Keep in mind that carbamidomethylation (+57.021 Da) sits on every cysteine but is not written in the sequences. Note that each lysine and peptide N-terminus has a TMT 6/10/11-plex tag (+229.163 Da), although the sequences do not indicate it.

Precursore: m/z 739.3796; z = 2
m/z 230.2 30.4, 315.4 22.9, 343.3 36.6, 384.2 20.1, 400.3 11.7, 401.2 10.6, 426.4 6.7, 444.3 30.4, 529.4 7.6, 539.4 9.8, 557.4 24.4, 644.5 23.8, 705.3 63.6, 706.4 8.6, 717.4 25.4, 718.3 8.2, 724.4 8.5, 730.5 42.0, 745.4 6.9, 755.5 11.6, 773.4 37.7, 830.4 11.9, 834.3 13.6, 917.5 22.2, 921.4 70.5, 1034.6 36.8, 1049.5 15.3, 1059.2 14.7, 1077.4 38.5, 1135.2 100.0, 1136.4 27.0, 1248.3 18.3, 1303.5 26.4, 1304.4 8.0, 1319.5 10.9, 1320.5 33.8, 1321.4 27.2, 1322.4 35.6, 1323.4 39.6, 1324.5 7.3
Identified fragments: a1 = 315.4; b1 = 343.3; y3-NH3 = 384.2; b2-H2O = 426.4; b2 = 444.3; a3 = 529.4; b3-H2O = 539.4; b3 = 557.4; b4 = 644.5; y6 = 705.3; y6 13C = 706.4; parent-H2O^2 = 730.5; a5 = 745.4; b5-H2O = 755.5; b5 = 773.4; b6 = 830.4; y7 = 834.3; b7 = 917.5; y8 = 921.4; y9 = 1034.6; a8 = 1049.5; b8 = 1077.4; y10 = 1135.2; y10 13C = 1136.4; b10 = 1303.5; b10 13C = 1304.4
Sequence: ITISEGSCPER [firm, 99%]
Mods: only the fixed ones; Backbone bonds with an ion: 9 of 10; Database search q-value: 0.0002; Protein: Poly(rC)-binding protein 4 (PCBP4, P57723); Position in protein: 51-61; Neutral mass: 1476.745 Da

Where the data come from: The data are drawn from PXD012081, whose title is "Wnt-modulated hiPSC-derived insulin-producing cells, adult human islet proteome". The sample analysed here came from Homo sapiens. The sample: run type: fraction series; material: hiPSC-derived pancreatic endocrine cells and adult pancreatic islets (mixed in TMT pool); extract: basic pH reversed-phase peptide fraction. Protein cleavage by trypsin. MS2 spectra: CID, acquired on Orbitrap Fusion. Fragment m/z values are accurate only to about 0.5.